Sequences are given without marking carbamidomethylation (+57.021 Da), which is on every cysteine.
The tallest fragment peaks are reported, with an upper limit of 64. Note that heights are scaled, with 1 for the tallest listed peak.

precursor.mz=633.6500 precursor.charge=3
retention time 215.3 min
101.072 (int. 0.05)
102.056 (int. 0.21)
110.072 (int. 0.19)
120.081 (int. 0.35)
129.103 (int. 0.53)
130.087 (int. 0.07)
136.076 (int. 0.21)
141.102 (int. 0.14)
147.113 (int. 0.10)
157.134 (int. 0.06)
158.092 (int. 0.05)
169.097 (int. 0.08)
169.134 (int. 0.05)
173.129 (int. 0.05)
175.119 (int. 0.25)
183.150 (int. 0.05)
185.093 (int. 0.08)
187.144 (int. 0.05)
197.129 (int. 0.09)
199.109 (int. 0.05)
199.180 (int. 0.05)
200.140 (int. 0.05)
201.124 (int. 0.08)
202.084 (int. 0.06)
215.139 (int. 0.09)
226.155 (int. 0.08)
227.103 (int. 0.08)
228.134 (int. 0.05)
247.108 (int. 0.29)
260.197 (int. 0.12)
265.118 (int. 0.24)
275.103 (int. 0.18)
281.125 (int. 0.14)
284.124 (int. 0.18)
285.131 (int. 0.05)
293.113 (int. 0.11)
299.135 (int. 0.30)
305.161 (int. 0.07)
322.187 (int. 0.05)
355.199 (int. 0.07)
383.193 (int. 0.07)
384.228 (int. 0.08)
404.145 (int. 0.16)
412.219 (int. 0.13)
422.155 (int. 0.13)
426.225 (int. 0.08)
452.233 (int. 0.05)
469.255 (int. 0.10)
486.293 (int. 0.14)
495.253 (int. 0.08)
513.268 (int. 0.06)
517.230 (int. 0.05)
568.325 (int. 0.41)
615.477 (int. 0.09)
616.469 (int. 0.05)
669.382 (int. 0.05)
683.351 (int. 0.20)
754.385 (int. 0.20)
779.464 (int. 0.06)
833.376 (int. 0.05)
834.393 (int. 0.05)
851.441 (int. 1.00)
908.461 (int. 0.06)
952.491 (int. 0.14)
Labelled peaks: 175.119 y1 +R, 322.187 y2 +F, 469.255 y3 +F, 568.325 y4 +V, 683.351 y5 +D, 754.385 y6 +A, 851.441 y7 +P, 426.225 y7^2, 952.491 y8 +T, 293.113 b2 +EY, 422.155 b3 +E, 158.092 y1-NH3, 305.161 y2-NH3, 452.233 y3-NH3, 275.103 b2-H2O, 404.145 b3-H2O, 517.230 b4-H2O, 102.056 a1, 265.118 a2, 141.102 internal-PA-CO, 169.097 internal-PA, 185.093 internal-PS, 187.144 internal-LT-CO, 197.129 internal-LT-H2O, 199.109 internal-TP, 200.140 internal-NL-CO, 202.084 internal-SN, 215.139 internal-LT, 228.134 internal-NL, 281.125 internal-PSN-H2O, 284.124 internal-PAD, 299.135 internal-PSN, 383.193 internal-PADV, 412.219 internal-IPSN, 513.268 internal-PSNLT, 120.081 imm(F), 136.076 imm(Y)
Proposed peptides:
  EYEIPSNLTPADVFFR at M+1, 90%
Mods: none
Formula: C88H128N20O27
Monoisotopic mass: 1896.9258 Da
Protein match: Nuclear pore complex protein Nup133 (NUP133, Q8WUM0)
Neutral mass: 1897.928 Da (M+1 peak)

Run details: The origin of the sample is Homo sapiens. Sample details: material: peripheral blood mononuclear cells; treatment: inflammatory stimulation plus dexamethasone; extract: nuclear proteins; method: Q Exactive LC-MS/MS. Protein cleavage by trypsin. MS/MS fragmentation: HCD.